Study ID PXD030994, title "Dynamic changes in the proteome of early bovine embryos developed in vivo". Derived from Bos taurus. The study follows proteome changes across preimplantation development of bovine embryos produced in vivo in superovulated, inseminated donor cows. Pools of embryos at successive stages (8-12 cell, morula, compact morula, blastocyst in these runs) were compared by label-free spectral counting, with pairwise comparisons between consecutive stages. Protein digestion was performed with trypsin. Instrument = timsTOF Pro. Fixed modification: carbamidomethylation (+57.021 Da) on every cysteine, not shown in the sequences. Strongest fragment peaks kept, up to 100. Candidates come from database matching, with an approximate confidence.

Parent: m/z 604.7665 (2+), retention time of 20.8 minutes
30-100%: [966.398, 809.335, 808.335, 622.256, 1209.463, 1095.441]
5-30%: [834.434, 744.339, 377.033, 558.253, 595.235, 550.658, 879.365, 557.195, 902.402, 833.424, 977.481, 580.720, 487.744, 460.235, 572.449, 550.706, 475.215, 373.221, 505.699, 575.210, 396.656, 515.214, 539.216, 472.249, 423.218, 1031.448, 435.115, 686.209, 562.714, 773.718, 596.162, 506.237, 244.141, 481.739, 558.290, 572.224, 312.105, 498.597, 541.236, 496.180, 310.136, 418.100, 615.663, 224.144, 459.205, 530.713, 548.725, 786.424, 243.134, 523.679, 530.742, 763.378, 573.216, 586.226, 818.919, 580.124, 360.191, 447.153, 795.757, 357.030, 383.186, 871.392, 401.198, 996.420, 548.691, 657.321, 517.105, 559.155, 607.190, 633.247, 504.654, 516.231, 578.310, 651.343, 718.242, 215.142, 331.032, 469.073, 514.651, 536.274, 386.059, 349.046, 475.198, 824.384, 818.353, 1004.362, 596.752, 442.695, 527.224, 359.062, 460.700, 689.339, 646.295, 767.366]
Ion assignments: {"243.134": "b(2)", "360.191": "y(3)", "383.186": "b(4)-H2O", "401.198": "b(4)", "475.198": "y(8)-NH3(2+)", "475.215": "y(4)", "539.216": "y(9)-H2O(2+)", "558.253": "y(5)-CH4SO", "622.256": "y(5)", "744.339": "y(6)-CH4SO", "808.335": "y(6)", "879.365": "y(7)", "902.402": "y(8)-CH4SO", "966.398": "y(8)", "1031.448": "y(9)-CH4SO", "1095.441": "y(9)"}
Peptide matches:
1. IESAWM[Oxidation]DGQR (confident, 99%)
Molecular formula: C50H77N15O18S
Calculated mass: 1207.5292 Da
Precursor error: -8.9 ppm
Share of listed intensity explained: 30%
Bond coverage: 7 of 9
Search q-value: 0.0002
Taxon: Bos taurus
Precursor neutral mass: 1207.518 Da
Stretches of unproven order: G8-R10